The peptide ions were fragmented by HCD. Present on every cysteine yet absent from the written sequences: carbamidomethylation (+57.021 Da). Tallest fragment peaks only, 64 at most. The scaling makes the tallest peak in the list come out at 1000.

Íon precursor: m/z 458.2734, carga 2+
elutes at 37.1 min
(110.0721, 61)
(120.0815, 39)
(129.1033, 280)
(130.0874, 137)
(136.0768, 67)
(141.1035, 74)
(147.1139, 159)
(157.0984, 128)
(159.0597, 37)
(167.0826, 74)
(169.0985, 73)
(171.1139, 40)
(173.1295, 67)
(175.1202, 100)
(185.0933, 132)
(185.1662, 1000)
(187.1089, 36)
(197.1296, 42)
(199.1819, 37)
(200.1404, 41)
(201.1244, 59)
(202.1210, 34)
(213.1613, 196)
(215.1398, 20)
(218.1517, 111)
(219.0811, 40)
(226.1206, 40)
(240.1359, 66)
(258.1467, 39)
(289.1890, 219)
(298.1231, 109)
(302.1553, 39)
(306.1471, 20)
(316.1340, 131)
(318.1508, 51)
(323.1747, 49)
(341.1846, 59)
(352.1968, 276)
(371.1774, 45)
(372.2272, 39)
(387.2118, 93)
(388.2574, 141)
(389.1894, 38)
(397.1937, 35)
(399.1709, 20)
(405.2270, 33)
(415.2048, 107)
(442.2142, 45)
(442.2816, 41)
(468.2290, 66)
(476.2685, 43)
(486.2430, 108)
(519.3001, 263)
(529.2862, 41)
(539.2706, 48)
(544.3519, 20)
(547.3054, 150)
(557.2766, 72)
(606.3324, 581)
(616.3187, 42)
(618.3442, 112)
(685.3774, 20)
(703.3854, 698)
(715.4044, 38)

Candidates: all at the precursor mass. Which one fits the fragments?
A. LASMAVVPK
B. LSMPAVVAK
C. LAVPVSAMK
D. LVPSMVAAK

Answer: D (LVPSMVAAK). Matched b and y ions: 1 for A, 4 for B, 1 for C and 9 for D.

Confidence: 0.99
Peaks accounted for:
  129.1033 y1-H2O
  130.0874 y1-NH3
  147.1139 y1
  157.0984 internal PS-CO
  167.0826 internal PS-H2O
  171.1139 internal VA
  185.0933 internal PS
  185.1662 a2
  197.1296 internal VP
  200.1404 y2-H2O
  201.1244 y2-NH3
  213.1613 b2
  218.1517 y2
  219.0811 internal SM
  289.1890 y3
  298.1231 internal PSM-H2O
  302.1553 internal MVA
  316.1340 internal PSM
  318.1508 internal SMV
  352.1968 y7^2
  388.2574 y4
  389.1894 internal SMVA
  415.2048 internal VPSM
  486.2430 internal PSMVA
  519.3001 y5
  557.2766 internal PSMVAA
  606.3324 y6
  685.3774 y7-H2O
  703.3854 y7